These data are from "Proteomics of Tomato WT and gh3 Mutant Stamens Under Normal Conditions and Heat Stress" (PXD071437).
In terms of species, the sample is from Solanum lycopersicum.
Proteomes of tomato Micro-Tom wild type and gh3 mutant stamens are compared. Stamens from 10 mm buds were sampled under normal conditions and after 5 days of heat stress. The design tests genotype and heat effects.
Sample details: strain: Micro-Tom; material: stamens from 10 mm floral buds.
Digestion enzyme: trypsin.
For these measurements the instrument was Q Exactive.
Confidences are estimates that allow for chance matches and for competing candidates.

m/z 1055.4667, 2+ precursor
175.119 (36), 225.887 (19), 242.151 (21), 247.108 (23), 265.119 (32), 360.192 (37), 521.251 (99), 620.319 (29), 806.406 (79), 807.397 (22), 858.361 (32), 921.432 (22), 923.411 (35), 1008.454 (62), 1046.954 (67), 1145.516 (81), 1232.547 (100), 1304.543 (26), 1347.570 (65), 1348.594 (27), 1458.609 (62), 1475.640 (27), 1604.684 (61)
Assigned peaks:
175.119,y1
521.251,y4
620.319,y5
806.406,y6
921.432,y7
1008.454,y8
1145.516,y9
1232.547,y10
1347.570,y11
1475.640,y12
1604.684,y13
923.411,y15++
265.119,b2
1304.543,b11
1458.609,y12-NH3
858.361,y14-NH3++
247.108,b2-H2O
360.192,b3-H2O
1046.954,precursor-NH3++
242.151,internal-IQ
Proposed peptide: YTIQEQDSHSDWVSC(+57.02)VR
Confidence in the match: 99%
Calculated monoisotopic mass: 2108.9222 Da | Mass error: -1.6 ppm | Bond coverage: 12 of 16 | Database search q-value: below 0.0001 | Precursor neutral mass: 2108.919 Da | Residues whose order the peaks leave open: Y1-T2, I3-Q4, S14-V16